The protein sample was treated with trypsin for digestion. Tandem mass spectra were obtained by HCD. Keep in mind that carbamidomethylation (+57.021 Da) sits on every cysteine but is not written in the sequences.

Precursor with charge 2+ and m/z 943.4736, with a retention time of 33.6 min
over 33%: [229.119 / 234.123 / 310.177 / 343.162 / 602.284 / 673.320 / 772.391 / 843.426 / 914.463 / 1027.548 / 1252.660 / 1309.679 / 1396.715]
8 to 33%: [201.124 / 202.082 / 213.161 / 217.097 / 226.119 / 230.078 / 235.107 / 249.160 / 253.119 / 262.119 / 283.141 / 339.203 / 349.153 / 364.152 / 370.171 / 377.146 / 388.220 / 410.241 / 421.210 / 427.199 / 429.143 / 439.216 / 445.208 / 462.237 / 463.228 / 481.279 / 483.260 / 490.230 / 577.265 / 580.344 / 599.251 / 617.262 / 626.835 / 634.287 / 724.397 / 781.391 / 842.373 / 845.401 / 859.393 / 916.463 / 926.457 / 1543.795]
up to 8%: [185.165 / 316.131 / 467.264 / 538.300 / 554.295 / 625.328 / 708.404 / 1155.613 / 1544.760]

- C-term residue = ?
  Lysine, written K.

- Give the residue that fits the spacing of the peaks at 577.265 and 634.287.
  The spacing of 57.022 matches glycine (G), whose residue mass is 57.021.

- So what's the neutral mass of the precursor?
  That works out to 1884.933 Da: (m/z − 1.00728) × 2.

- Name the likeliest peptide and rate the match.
  #1 LDNFSGPQIAAVAYEYK | 0.99

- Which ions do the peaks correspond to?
  343.162 b(3), 914.463 y(8), 1309.679 y(12), 1396.715 y(13), 673.320 y(5), 1252.660 y(11), 310.177 y(2), 843.426 y(7), 772.391 y(6), 229.119 b(2), 602.284 y(4), 1027.548 y(9), 234.123 int NF-CO, 462.237 a(4), 230.078 int DN, 226.119 int PQ, 439.216 y(3), 421.210 y(3)-H2O, 235.107 int FS, 201.124 a(2), 349.153 int NFS, 262.119 int NF, 1543.795 y(14), 490.230 b(4), 626.835 y(11)(2+), 339.203 int PQI, 283.141 int GPQ, 364.152 int AYE, 481.279 int PQIAA, 410.241 int PQIA, 377.146 int DNF, 217.097 int FS-H2O, 580.344 int PQIAAV, 842.373 b(8)-NH3, 370.171 int SGPQ, 859.393 b(8), 617.262 b(6)-NH3, 577.265 b(5), 202.082 int DN-CO, 634.287 b(6), 1155.613 y(10)